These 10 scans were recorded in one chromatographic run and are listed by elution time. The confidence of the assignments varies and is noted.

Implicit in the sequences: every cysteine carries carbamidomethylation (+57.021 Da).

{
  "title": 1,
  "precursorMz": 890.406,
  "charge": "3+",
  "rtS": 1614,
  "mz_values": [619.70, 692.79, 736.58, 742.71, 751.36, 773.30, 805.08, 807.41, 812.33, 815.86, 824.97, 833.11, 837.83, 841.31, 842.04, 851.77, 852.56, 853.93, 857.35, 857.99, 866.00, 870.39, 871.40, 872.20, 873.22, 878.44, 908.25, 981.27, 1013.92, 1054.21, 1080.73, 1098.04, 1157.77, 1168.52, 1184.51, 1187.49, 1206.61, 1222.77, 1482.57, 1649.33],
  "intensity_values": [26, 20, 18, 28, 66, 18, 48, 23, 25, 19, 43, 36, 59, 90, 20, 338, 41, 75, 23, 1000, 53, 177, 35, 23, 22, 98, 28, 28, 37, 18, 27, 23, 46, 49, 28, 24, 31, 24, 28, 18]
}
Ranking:
- GTVTGERQS(ph)GDGQESTEPVENKVGK: likely, 65%
- GTVT(ph)GERQSGDGQESTEPVENKVGK: unlikely, 25%
Fragment matches (first sequence):
b(14)-H3PO4²⁺ 692.79
b(15)-H3PO4²⁺ 736.58
y(14)²⁺ 751.36
b(8)-NH3 812.33
b(17)-H3PO4²⁺ 851.77
prec-H3PO4³⁺ 857.99
y(8) 870.39
y(8) isotope 871.40
y(22)-H3PO4²⁺ 1157.77
b(11) 1168.52
y(11) 1187.49
y(22)²⁺ 1206.61
b(14) 1482.57

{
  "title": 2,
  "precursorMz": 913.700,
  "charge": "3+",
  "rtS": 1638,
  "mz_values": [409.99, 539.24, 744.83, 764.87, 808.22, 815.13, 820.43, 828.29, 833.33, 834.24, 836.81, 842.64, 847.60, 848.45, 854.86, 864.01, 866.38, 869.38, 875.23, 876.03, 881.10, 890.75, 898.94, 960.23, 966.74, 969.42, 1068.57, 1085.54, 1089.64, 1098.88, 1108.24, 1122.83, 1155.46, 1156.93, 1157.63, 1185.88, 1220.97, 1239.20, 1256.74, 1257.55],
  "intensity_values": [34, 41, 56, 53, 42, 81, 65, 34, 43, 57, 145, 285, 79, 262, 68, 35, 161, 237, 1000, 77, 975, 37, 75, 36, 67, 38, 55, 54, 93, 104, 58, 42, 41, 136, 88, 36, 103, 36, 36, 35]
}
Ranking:
- NLAKPGVTSTS(ph)DS(ph)EDEDDQEGEKK: possible, 50%
- NLAKPGVT(ph)STSDS(ph)EDEDDQEGEKK: unlikely, 10%
- NLAKPGVTS(ph)TSDS(ph)EDEDDQEGEKK: unlikely, 10%
Fragment matches (first sequence):
y(9)²⁺ 539.24
y(12)²⁺ 744.83
y(7) 833.33
y(14)-H3PO4²⁺ 836.81
b(16)-H3PO4²⁺ 847.60
prec-H3PO4³⁺ 881.10
b(10) 969.42
y(20)²⁺ 1156.93
y(21)²⁺ 1220.97
y(22)²⁺ 1256.74

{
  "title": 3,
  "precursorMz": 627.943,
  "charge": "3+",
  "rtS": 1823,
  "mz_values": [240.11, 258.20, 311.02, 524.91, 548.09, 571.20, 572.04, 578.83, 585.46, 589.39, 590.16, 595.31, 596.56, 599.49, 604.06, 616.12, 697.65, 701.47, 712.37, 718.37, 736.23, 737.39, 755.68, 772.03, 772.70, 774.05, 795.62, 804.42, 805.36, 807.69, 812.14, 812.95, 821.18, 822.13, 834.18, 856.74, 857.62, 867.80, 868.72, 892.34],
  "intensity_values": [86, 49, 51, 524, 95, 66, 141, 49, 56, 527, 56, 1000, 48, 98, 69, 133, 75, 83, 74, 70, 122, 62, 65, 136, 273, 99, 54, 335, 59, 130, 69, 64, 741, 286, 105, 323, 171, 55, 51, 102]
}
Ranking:
- RKS(ph)QSS(ph)PPYSTIDQK: possible, 40%
- RKSQS(ph)S(ph)PPYSTIDQK: unlikely, 10%
- RKS(ph)QS(ph)SPPYSTIDQK: unlikely, 10%
- RKSQSS(ph)PPYS(ph)TIDQK: unlikely, 10%
Fragment matches (first sequence):
y(2)-NH3 258.20
y(9)²⁺ 524.91
prec-H3PO4³⁺ 595.31
y(10)-H2O²⁺ 599.49
b(12)-H3PO4²⁺ 697.65
b(6)-H3PO4 736.23
b(6)-H3PO4 isotope 737.39
b(13)-H3PO4²⁺ 755.68
b(13)²⁺ 804.42
b(6) 834.18

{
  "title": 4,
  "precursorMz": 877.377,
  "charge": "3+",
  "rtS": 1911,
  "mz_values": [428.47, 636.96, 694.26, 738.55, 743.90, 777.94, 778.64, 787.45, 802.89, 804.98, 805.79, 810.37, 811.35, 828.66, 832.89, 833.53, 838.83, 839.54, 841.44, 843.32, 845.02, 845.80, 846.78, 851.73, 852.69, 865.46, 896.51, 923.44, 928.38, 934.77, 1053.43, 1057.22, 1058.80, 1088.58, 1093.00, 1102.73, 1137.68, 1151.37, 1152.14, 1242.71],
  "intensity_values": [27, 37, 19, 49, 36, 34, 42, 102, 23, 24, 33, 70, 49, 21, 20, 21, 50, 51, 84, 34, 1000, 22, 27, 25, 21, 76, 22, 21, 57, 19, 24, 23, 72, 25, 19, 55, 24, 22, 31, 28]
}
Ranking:
- LSKSGS(ph)EDEMKDADESPGSGDAPLK: possible, 60%
- LSKS(ph)GSEDEMKDADESPGSGDAPLK: unlikely, 30%
- LS(ph)KSGSEDEMKDADESPGSGDAPLK: unlikely, 5%
Fragment matches (first sequence):
b(14)-H3PO4²⁺ 738.55
y(15)²⁺ 743.90
b(14)²⁺ 787.45
b(15)-H3PO4²⁺ 802.89
y(9) 841.44
prec-H3PO4³⁺ 845.02
b(15)²⁺ 851.73
b(18)-H3PO4²⁺ 923.44
y(10) 928.38
b(22)-H3PO4²⁺ 1088.58
y(22)-H3PO4²⁺ 1102.73
y(22)²⁺ 1151.37
b(24)²⁺ 1242.71

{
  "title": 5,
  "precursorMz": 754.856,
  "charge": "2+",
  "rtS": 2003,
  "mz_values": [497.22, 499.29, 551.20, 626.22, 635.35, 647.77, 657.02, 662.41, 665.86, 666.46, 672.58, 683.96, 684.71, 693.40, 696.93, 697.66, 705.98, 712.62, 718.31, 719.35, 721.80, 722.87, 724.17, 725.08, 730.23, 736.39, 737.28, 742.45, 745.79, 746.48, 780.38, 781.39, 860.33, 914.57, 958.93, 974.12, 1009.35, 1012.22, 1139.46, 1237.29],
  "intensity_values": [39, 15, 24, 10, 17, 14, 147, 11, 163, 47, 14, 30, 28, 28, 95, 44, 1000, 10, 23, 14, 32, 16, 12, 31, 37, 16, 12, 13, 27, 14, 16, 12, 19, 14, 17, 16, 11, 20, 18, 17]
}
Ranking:
- (pyro)-QRTS(ph)LS(ph)PVPKPR: possible, 55%
- (pyro)-QRT(ph)SLS(ph)PVPKPR: unlikely, 30%
Fragment matches (first sequence):
y(4) 497.22
b(5)-H3PO4 551.20
y(6) 693.40
prec-H3PO4²⁺ 705.98
b(6)-H3PO4 718.31
b(6)-H3PO4 isotope 719.35
prec-H2O²⁺ 745.79
b(10)-H3PO4 1139.46

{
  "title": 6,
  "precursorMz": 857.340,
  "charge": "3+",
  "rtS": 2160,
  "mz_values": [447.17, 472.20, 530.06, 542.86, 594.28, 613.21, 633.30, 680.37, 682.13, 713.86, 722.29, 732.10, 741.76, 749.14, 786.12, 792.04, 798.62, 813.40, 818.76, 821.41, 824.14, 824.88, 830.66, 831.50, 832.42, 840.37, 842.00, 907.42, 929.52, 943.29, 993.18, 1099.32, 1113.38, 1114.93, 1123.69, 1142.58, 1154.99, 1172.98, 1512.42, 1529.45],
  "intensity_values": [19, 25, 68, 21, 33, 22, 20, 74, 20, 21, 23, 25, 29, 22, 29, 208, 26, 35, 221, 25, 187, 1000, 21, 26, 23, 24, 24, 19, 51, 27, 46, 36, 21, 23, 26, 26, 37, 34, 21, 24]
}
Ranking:
- KFPDRLADDEGDS(ph)DS(ph)ESVGQSR: likely, 65%
- KFPDRLADDEGDS(ph)DSES(ph)VGQSR: unlikely, 25%
- KFPDRLADDEGDS(ph)DSESVGQS(ph)R: unlikely, 5%
Fragment matches (first sequence):
y(4) 447.17
b(10)²⁺ 594.28
y(6) 633.30
b(12)²⁺ 680.37
b(14)²⁺ 821.41
prec-H3PO4³⁺ 824.88
y(8)-H3PO4 831.50
y(8) 929.52
y(18)-H3PO4²⁺ 993.18
y(10)-H3PO4 1113.38
b(20)²⁺ 1154.99
y(13) 1512.42
y(14)-H3PO4 1529.45

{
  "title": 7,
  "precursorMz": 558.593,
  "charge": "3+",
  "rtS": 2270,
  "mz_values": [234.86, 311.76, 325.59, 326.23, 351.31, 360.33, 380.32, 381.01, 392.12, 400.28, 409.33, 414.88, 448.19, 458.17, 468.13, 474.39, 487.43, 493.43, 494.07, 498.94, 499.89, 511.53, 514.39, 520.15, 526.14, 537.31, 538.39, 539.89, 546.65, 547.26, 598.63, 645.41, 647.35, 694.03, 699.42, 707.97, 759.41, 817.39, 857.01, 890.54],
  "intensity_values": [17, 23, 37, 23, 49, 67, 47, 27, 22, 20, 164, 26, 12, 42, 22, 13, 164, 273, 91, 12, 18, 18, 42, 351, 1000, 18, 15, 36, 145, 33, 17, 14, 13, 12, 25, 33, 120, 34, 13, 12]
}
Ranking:
- SRHSS(ph)IS(ph)PSTLTLK: likely, 75%
- SRHS(ph)SIS(ph)PSTLTLK: unlikely, 15%
- S(ph)RHSSIS(ph)PSTLTLK: unlikely, 5%
Fragment matches (first sequence):
b(6)-H3PO4²⁺ 325.59
y(7)²⁺ 380.32
b(3) 381.01
b(7)-H3PO4²⁺ 409.33
y(8)-H3PO4²⁺ 414.88
b(4) 468.13
y(9)²⁺ 520.15
prec-H3PO4³⁺ 526.14
b(12)²⁺ 707.97
y(7) 759.41
b(7)-H3PO4 817.39

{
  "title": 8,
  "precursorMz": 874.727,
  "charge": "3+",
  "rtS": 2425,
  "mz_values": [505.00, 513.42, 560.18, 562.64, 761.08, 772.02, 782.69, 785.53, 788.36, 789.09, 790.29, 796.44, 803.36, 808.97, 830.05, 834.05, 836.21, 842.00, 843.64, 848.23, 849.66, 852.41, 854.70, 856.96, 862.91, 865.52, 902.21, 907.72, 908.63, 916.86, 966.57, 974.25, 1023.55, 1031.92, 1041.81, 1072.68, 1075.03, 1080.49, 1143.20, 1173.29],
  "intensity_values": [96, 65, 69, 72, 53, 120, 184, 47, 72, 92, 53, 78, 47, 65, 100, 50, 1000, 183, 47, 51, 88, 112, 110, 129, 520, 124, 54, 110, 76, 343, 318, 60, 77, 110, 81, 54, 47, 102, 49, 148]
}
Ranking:
- EFGEDLVEQNSSYVQDS(ph)PSKKR: possible, 60%
- EFGEDLVEQNSSYVQDSPS(ph)KKR: unlikely, 20%
Fragment matches (first sequence):
y(8)²⁺ 513.42
b(5)-H2O 560.18
y(20)³⁺ or y(6) 782.69
y(13)²⁺ 788.36
y(14)-H3PO4²⁺ 803.36
prec-H3PO4³⁺ 842.00
y(14)²⁺ 852.41
b(15)²⁺ 862.91
y(15)²⁺ 916.86
y(16)²⁺ 966.57
y(17)-H3PO4²⁺ 974.25
y(18)²⁺ 1080.49
y(20)²⁺ 1173.29

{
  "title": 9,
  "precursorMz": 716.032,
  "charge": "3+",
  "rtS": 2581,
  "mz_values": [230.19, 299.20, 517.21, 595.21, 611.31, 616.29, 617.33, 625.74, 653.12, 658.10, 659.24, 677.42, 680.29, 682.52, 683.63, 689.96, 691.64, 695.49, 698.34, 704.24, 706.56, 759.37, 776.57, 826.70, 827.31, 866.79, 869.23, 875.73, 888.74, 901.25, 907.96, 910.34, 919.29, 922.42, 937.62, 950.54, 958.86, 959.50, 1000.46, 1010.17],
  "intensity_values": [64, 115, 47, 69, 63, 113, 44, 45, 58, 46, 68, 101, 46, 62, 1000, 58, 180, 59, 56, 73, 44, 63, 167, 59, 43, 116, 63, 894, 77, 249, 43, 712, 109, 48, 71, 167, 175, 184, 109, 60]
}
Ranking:
- TKS(ph)PTPESSTIASYVTLRK: probable, 95%
Fragment matches:
b(2) 230.19
b(3)-H3PO4 299.20
b(5) 595.21
y(5) 616.29
y(5) isotope 617.33
prec-H3PO4³⁺ 683.63
y(14)²⁺ 776.57
y(15)²⁺ 827.31
y(7) or y(16)-H2O²⁺ 866.79
y(16)²⁺ 875.73
y(17)-H3PO4²⁺ 910.34
b(17)²⁺ 922.42
y(8) 937.62
y(17)²⁺ 958.86
b(18)²⁺ 1000.46

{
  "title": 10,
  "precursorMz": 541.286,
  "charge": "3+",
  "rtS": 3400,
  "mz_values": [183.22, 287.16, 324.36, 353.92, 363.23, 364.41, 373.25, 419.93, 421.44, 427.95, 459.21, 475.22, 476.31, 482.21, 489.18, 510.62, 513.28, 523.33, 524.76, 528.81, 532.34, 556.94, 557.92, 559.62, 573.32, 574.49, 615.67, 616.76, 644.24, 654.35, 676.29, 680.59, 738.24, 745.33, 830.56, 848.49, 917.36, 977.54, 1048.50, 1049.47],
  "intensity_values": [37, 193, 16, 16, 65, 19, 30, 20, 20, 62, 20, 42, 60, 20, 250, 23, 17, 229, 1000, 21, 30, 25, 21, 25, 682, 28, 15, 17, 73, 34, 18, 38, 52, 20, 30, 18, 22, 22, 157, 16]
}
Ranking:
- HINSAFMTFVVLDK: possible, 50%
Fragment matches:
b(3)²⁺ 183.22
y(5)²⁺ 287.16
b(5) 523.33
b(9)²⁺ 524.76
y(5) 573.32
y(5) isotope 574.49
b(13)²⁺ 738.24

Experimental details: Sample source (organism): Mus musculus. The digesting enzyme was trypsin. Instrument: LTQ Orbitrap (fragmentation by CID). Fragments were measured at unit resolution, so match them within 0.5 m/z.